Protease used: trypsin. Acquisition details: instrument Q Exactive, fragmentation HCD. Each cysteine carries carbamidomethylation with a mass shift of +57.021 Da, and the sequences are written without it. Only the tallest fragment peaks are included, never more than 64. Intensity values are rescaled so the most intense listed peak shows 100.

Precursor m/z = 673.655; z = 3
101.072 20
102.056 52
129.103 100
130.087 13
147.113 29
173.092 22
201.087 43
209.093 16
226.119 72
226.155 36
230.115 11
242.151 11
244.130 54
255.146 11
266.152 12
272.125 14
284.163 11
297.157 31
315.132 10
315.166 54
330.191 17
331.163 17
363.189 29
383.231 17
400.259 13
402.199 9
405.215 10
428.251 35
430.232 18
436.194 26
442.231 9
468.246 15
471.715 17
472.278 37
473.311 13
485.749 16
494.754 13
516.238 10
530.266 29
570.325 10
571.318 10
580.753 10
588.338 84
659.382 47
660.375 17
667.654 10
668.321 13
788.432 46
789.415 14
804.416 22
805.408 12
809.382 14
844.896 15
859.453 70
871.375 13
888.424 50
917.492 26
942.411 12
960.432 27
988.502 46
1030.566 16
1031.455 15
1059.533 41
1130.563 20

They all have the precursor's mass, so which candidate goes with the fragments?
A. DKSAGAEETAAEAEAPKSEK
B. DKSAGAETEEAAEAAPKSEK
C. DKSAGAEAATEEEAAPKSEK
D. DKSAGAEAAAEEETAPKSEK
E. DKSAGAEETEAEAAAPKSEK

Candidate A.

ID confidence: 0.99
What each peak is: 102.06 imm(E), 129.10 y1-H2O, 130.09 y1-NH3, 147.11 y1, 173.09 y3-H2O^2+, 201.09 int(AE), 226.12 b2-H2O, 226.16 int(PK), 230.12 b5^2+, 244.13 b2, 272.13 int(AAE), 330.19 y6^2+, 331.16 b3, 363.19 y3, 402.20 b4, 430.23 y8^2+, 436.19 b9-H2O^2+, 442.23 int(PKSE), 471.72 b10-H2O^2+, 485.75 y9-H2O^2+, 494.75 y9^2+, 516.24 b11^2+, 530.27 b6, 570.33 y5-H2O, 571.32 y5-NH3, 580.75 b12^2+, 588.34 y5, 659.38 y6, 667.65 prec-H2O^3+, 809.38 y16^2+, 844.90 y17^2+, 859.45 y8, 871.38 b9-H2O, 888.42 y18^2+, 942.41 b10-H2O, 960.43 b10, 988.50 y9, 1031.46 b11, 1059.53 y10, 1130.56 y11